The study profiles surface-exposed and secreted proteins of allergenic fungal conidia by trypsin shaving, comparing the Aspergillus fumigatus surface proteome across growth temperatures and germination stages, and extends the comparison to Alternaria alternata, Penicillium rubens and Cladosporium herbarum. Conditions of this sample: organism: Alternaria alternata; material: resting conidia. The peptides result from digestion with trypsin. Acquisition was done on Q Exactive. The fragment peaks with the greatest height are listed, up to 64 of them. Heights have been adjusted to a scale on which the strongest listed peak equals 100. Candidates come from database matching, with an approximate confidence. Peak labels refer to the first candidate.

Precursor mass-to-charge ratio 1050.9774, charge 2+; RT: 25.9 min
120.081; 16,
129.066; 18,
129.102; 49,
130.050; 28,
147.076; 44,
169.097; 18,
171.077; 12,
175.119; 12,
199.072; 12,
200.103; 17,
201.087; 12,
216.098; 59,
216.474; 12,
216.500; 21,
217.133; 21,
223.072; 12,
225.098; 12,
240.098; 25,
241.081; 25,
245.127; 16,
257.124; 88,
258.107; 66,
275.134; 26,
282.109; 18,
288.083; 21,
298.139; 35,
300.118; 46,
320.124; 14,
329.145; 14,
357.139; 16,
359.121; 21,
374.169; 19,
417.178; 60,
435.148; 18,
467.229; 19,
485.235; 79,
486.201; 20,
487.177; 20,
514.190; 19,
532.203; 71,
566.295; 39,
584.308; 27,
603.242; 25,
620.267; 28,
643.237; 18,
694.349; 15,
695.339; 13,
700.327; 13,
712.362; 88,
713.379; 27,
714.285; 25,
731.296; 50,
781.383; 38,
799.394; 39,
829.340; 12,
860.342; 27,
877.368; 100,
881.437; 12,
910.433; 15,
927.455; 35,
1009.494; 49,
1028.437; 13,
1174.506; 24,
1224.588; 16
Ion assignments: imm(F) at 120.081, y1-H2O at 129.066, y1-NH3 at 130.050, y1 at 147.076, b2-NH3 at 199.072, b2 at 216.098, y2-H2O at 257.124, y2-NH3 at 258.107, y2 at 275.134, int(PSD-H2O) at 282.109, int(GDD) at 288.083, int(PAE) at 298.139, int(PSD) at 300.118, int(FGD) at 320.124, y3-NH3 at 329.145, int(PSDG) at 357.139, int(GDDA) at 359.121, int(EPF) at 374.169, int(PFGD) at 417.178, int(FGDD) at 435.148, int(PSDGK) at 485.235, int(PFGDD) at 532.203, int(PSDGKV) at 584.308, int(PFGDDA) at 603.242, b7 at 700.327, b8-H2O at 781.383, b8 at 799.394, y8-NH3 at 860.342, y8 at 877.368, b9-NH3 at 910.433, b9 at 927.455, y11 at 1174.506, b12 at 1224.588
Candidates, best first:
1) TNPSDGKVQPAEPFGDDAQQ 90%
Mods: none
Formula: C88H133N25O35
Intensity explained: 61%
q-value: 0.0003
Cleavage: one end was not made by the enzyme
Order not fixed by the main ion series: T1-N2, P3-K7, P10-E12, P13-A18